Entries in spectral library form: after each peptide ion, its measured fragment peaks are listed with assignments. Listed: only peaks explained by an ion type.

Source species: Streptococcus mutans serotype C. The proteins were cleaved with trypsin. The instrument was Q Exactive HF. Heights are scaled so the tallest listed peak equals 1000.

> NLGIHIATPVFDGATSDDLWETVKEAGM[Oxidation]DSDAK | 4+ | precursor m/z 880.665
- 270.145,1000 (internal ATP)
- 320.124,258 (internal FDG)
- 351.201,286 (b7-H2O++)
- 383.230,332 (internal IATP)
- 420.209,236 (y4)
- 535.307,232 (b5)
- 648.385,302 (b6)
- 719.423,279 (b7)
- 739.291,152 (y7)
- 802.459,476 (b8-H2O)
- 810.330,165 (y8)
- 820.468,839 (b8)
- 848.393,107 (y15++)
- 875.373,117 (y9-CH4SO)
- 939.378,206 (y9)
- 963.420,126 (y17++)
- 1003.466,148 (y10-CH4SO)
- 1006.944,229 (y18++)
- 1016.592,811 (b10)
- 1057.471,339 (y19++)
- 1067.465,241 (y10)
- 1121.510,203 (y21++)
- 1166.525,109 (y11)
- 1178.997,113 (y22++)
- 1267.583,230 (y12)
- 1396.633,176 (y13)
- 1582.723,133 (y14)
P(correct): 90%